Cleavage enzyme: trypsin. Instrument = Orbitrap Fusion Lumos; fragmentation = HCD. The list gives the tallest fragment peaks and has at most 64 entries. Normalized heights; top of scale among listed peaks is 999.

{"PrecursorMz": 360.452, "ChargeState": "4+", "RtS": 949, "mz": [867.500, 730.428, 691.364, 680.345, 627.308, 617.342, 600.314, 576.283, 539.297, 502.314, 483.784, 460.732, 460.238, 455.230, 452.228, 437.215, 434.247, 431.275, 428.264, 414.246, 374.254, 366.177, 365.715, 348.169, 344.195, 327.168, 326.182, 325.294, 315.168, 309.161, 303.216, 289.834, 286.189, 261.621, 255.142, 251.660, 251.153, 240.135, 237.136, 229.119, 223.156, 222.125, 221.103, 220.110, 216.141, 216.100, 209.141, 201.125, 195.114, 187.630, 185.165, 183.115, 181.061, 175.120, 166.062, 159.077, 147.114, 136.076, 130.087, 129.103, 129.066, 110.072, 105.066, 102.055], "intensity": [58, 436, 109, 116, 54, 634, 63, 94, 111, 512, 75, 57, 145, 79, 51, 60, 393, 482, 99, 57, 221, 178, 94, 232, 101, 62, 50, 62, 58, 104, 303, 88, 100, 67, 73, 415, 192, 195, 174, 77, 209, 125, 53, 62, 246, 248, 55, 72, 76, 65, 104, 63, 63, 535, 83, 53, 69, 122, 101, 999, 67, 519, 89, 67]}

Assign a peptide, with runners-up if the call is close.
EKSQVHLDAGAKR
How sure: very strong, 99%
Close rivals: -

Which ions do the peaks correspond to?
ion	m/z
y1	175.120
y2	303.216
y3	374.254
y3++	187.630
y4	431.275
y4++	216.141
y5	502.314
y5++	251.660
y6	617.342
y7	730.428
y7++	365.715
y8++	434.247
y8+++	289.834
y9++	483.784
y2-NH3	286.189
y4-NH3	414.246
y6-NH3	600.314
y10-NH3++	539.297
b2-H2O	240.135
b3-H2O	327.168
b4-H2O	455.230
b6-H2O	691.364
b8-H2O++	460.238
b8-NH3++	460.732
a1	102.055
internal-AG	129.066
internal-LD-CO	201.125
internal-VH-CO	209.141
internal-SQ	216.100
internal-HL-CO	223.156
internal-LD	229.119
internal-VH	237.136
internal-HL	251.153
internal-SQV	315.168
internal-KSQ-H2O	326.182
internal-KSQ	344.195
internal-HLD	366.177
internal-HLDA	437.215
internal-SQVH	452.228
imm. H	110.072